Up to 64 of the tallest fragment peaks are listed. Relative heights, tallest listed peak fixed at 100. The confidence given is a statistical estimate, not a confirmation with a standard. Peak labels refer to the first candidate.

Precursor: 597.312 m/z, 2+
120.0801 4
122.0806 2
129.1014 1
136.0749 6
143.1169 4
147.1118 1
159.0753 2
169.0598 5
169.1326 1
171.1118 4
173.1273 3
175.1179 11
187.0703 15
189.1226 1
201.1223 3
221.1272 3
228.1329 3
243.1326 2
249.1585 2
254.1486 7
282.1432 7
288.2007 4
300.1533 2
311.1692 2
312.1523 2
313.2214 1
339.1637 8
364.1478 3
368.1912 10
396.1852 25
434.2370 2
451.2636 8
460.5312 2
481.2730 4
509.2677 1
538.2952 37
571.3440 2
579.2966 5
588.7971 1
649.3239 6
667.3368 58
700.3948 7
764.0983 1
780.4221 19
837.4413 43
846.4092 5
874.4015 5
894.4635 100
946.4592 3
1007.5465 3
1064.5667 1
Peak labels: 175.1179: y(1) +R | 288.2007: y(2) +L | 451.2636: y(3) +Y | 538.2952: y(4) +S | 667.3368: y(5) +E | 780.4221: y(6) +L | 837.4413: y(7) +G | 894.4635: y(8) +G | 1007.5465: y(9) +L | 1064.5667: y(10) +G | 187.0703: b(2) +EG | 300.1533: b(3) +L | 434.2370: y(3)-NH3 | 649.3239: y(5)-H2O | 169.0598: b(2)-H2O | 282.1432: b(3)-H2O | 339.1637: b(4)-H2O | 396.1852: b(5)-H2O | 509.2677: b(6)-H2O | 159.0753: a(2) | 588.7971: precursor-NH3 2+ | 143.1169: internal-GL-CO | 171.1118: internal-GL | 228.1329: internal-GLG | 243.1326: internal-LE | 136.0749: immonium Y
Matches:
#1 EGLGGLESYLR (almost certain, 99%)
Modified residues: none
Formula: C52H84N14O18
Theoretical neutral mass: 1192.6088 Da
Share of listed intensity explained: 83%
Bond coverage: 10 of 10
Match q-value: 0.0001
Precursor neutral mass: 1192.609 Da
Residues the ladder does not order: none

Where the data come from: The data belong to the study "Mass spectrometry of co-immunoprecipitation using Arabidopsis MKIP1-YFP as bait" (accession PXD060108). Organism of origin: Arabidopsis thaliana. Conditions of this sample: strain: Col-0; extract: anti-YFP co-immunoprecipitate. Digestion was done with trypsin. MS instrument: Q Exactive. Processing: isotope clusters collapsed and converted to charge 1; other peaks left as measured.